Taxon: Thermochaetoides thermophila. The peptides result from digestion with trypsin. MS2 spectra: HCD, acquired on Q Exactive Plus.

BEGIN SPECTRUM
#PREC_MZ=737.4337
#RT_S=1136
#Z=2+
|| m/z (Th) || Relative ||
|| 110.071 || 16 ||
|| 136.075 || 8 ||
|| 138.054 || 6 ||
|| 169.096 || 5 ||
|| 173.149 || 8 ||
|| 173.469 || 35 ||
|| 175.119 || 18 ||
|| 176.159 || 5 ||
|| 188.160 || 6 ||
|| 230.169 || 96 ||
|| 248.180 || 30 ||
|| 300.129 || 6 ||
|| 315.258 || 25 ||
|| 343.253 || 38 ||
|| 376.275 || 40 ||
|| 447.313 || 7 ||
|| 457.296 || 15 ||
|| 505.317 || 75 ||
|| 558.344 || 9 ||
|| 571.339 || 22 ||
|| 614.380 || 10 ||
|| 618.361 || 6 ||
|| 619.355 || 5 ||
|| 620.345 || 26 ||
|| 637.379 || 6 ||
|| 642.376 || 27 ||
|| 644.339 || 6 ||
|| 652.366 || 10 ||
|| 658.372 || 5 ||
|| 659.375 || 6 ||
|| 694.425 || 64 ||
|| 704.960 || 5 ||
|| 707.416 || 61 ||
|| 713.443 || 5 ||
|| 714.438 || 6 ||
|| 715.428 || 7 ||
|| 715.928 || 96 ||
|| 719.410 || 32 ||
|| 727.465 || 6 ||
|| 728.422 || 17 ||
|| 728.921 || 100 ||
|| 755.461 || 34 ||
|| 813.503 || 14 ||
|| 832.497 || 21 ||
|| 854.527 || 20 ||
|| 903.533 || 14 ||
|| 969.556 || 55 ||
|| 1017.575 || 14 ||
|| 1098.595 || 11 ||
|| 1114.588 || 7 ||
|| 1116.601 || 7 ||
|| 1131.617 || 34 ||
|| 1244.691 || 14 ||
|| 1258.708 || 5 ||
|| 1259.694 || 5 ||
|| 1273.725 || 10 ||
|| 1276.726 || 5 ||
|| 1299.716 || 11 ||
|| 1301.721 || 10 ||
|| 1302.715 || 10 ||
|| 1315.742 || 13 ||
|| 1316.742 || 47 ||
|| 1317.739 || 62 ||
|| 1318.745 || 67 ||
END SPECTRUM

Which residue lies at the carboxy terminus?
Lysine, i.e. K.

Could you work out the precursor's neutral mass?
1472.853 Da, calculated as (m/z − 1.00728) × 2.

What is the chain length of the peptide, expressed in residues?
9 residues.

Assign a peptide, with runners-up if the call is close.
(+229.16)-INNAIVDEK(+229.16)
Probability correct: 0.99

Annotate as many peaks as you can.
y1 at 376.275; y2 at 505.317; y3 at 620.345; y4 at 719.410; y5 at 832.497; y6 at 903.533; y7 at 1017.575; y8 at 1131.617; b1 at 343.253; b2 at 457.296; b3 at 571.339; b4 at 642.376; b5 at 755.461; b6 at 854.527; b7 at 969.556; b8 at 1098.595; y8-NH3 at 1114.588; a1 at 315.258; a4 at 614.380; a5 at 727.465; precursor-NH3++ at 728.921; NNA internal at 300.129; whole tag at 230.169

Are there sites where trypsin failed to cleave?
No missed cleavages.

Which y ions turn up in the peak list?
y1, y2, y3, y4, y5, y6, y7 and y8.

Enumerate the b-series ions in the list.
b1, b2, b3, b4, b5, b6, b7 and b8.